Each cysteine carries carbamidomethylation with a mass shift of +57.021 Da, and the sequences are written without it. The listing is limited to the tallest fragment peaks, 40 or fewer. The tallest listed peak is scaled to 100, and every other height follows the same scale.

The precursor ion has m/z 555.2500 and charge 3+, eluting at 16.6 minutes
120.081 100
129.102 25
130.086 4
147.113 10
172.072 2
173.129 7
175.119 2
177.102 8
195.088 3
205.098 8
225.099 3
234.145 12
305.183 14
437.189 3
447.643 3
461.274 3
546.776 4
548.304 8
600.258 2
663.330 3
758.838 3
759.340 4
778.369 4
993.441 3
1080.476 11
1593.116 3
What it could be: {"FGNAGHSTNDDSGVASK": "99%"}
Molecular formula: C67H102N22O28 | Theoretical neutral mass: 1662.7234 Da | Precursor error: +2.9 ppm | Bond coverage: 11 of 16 | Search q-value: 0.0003 | Organism: Dreissena polymorpha | Order not fixed by the main ion series: N3-H6, T8-N9, G13-V14
Matched peaks: 120.081 immonium F, 129.102 y_1-18, 130.086 y_1-17, 147.113 y_1, 172.072 int GN, 177.102 a_2, 195.088 int GH, 205.098 b_2, 225.099 int HS, 234.145 y_2, 305.183 y_3, 461.274 y_5, 548.304 y_6, 663.330 y_7, 758.838 y_16^2, 759.340 y_16^2+i, 778.369 y_8, 993.441 y_10, 1080.476 y_11

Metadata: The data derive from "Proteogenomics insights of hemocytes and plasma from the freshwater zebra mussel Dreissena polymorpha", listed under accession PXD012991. The biological material was derived from Dreissena polymorpha. Proteins run briefly into SDS-PAGE, excised as a single band, trypsin digested; peptides analysed by LC-MS/MS on a Q Exactive HF. Protease: trypsin.